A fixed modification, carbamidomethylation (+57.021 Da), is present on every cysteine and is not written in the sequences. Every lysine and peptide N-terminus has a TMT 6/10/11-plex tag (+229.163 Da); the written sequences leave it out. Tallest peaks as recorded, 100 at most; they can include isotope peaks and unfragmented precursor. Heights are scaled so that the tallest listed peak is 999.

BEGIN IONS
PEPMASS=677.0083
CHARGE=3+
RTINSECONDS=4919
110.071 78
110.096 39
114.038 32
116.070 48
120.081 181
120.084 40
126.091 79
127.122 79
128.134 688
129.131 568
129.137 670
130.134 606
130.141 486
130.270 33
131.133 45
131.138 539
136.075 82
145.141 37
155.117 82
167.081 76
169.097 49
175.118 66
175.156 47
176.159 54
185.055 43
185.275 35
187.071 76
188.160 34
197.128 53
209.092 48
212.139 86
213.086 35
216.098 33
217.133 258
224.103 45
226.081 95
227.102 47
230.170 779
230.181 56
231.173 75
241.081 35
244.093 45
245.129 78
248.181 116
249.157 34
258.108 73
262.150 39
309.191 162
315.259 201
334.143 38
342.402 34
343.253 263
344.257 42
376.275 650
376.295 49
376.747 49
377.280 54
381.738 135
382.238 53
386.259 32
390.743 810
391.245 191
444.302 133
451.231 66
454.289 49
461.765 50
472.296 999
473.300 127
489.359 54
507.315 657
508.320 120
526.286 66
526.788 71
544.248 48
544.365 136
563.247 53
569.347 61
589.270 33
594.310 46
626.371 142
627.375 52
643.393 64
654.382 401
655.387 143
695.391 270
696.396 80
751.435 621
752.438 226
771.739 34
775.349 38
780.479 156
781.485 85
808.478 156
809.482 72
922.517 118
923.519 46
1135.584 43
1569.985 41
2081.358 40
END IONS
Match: IEPGS[+79.9663]LNEEPFMK (prob. 0.99)
Mods: phosphorylation on S5; Monoisotopic mass: 2028.0045 Da; Intensity explained: 72%; Residues the ladder does not order: S5-E9
Peak annotations: Imm-F at 120.081; tag reporter at 127.122; tag reporter at 128.134; tag reporter at 129.131; tag reporter at 129.137; tag reporter at 130.134; tag reporter at 130.141; tag reporter at 131.133; tag reporter at 131.138; int. EP-H2O at 209.092; int. NE-CO at 216.098; int. PF-CO at 217.133; int. NE-H2O at 226.081; int. EP at 227.102; cleaved tag at 230.170; cleaved tag isotope at 231.173; int. NE at 244.093; int. PF at 245.129; a(1) at 315.259; b(1) at 343.253; b(1) isotope at 344.257; y(1) at 376.275; y(1) isotope at 377.280; a(2) at 444.302; b(2)-H2O at 454.289; b(2) at 472.296; b(2) isotope at 473.300; y(2) at 507.315; y(2) isotope at 508.320; b(3) at 569.347; b(4) at 626.371; b(4) isotope at 627.375; y(3) at 654.382; y(3) isotope at 655.387; b(5)-H3PO4 at 695.391; b(5)-H3PO4 isotope at 696.396; y(4) at 751.435; y(4) isotope at 752.438; b(5)-H2O at 775.349; b(6)-H3PO4 at 808.478; b(6)-H3PO4 isotope at 809.482; b(7)-H3PO4 at 922.517; b(7)-H3PO4 isotope at 923.519

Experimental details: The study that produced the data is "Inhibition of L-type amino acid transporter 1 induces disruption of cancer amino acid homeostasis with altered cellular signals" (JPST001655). The sample comes from Homo sapiens. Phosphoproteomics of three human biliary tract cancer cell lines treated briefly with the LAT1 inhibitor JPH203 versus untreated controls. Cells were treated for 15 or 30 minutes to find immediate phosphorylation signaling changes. Sample details: material: biliary tract cancer cells; strain: KKU-213; time: 30 min; extract: Fe(III)-IMAC phosphopeptide enrichment. Peptides were produced with trypsin as the protease. The mass spectrometer used for acquisition was Q Exactive.